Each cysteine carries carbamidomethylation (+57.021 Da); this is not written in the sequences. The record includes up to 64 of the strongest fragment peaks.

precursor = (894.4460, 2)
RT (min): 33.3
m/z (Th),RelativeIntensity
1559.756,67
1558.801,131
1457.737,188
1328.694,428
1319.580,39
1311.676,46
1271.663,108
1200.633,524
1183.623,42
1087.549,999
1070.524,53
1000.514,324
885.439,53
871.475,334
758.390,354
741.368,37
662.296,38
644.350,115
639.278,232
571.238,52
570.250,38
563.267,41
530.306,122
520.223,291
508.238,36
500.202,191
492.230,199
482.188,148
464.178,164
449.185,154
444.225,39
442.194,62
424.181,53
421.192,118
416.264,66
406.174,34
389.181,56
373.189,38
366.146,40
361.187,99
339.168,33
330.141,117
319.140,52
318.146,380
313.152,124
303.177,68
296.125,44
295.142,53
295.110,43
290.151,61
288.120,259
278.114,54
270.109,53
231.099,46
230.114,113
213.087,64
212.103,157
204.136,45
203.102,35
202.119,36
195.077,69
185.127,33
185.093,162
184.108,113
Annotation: {"y2": 303.177, "y3": 416.264, "y4": 530.306, "y5": 644.350, "y6": 758.390, "y7": 871.475, "y8": 1000.514, "y9": 1087.549, "y10": 1200.633, "y11": 1271.663, "y12": 1328.694, "y13": 1457.737, "y14": 1558.801, "b2": 230.114, "y6-NH3": 741.368, "y9-NH3": 1070.524, "y12-NH3": 1311.676, "b2-H2O": 212.103, "b2-NH3": 213.087, "b3-H2O": 313.152, "b4-H2O": 442.194, "b5-NH3": 500.202, "b6-H2O": 570.250, "b6-NH3": 571.238, "a2": 202.119, "parent-H2O^2+": 885.439, "int TT-H2O": 185.093, "int AL": 185.127, "int TT": 203.102, "int TE": 231.099, "int TEG-H2O": 270.109, "int TEG": 288.120}
Candidates:
1. QTTEGALSEINNNLQR - 99%
Modified residues: none; Monoisotopic mass: 1786.8810 Da; Precursor mass error: -2.0 ppm; Share of listed intensity explained: 64%; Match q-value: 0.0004; Measured neutral mass: 1786.877 Da; Order not fixed by the main ion series: Q1-T2, Q15-R16

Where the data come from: Conditions of this sample: organism: Escherichia coli prey with Bdellovibrio bacteriovorus predator; strain: B. bacteriovorus HD100 Δbd0875 on E. coli S17-1; material: empty bdelloplasts enriched by Percoll gradient; genotype: predator deletion of bd0875 (MIDAS adhesin). The proteins had been digested by trypsin. Precursors were fragmented using HCD; instrument: Q Exactive.